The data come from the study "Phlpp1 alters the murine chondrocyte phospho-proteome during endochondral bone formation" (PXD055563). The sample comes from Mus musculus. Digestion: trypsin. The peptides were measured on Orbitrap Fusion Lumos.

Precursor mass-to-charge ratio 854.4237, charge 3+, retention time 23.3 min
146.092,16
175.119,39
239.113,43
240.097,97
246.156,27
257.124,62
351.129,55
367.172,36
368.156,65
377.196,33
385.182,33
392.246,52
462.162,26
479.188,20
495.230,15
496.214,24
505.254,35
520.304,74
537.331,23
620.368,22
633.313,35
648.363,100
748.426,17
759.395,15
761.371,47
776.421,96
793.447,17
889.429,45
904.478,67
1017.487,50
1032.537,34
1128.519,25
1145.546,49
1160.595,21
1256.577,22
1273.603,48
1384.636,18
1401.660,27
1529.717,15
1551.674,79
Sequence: (tmtpro)-SQQQQQQQQQQQQQQMAR
Probability: 0.99
Modified residues: a TMTpro tag on the N-terminus; Theoretical neutral mass: 2560.2485 Da; Error: +0.3 ppm; Bond coverage: 17 of 17; Species: Mus musculus; Observed mass: 2560.249 Da; Order not fixed by the main ion series: none
Explained peaks: 648.36 = b3+, 776.42 = b4+, 520.30 = b2+, 904.48 = b5+, 257.12 = int. QQ, 392.25 = b1+, 1017.49 = y8+, 1145.55 = y9+, 1273.60 = y10+, 761.37 = y6+, 889.43 = y7+, 175.12 = y1+, 633.31 = y5+, 505.25 = y4+, 1032.54 = b6+, 377.20 = y3+, 385.18 = int. QQQ, 246.16 = y2+, 1401.66 = y11+, 1128.52 = y9-NH3+, 1256.58 = y10-NH3+, 620.37 = a3+, 1160.60 = b7+, 1384.64 = y11-NH3+, 748.43 = a4+, 1529.72 = y12+, 759.40 = b4-NH3+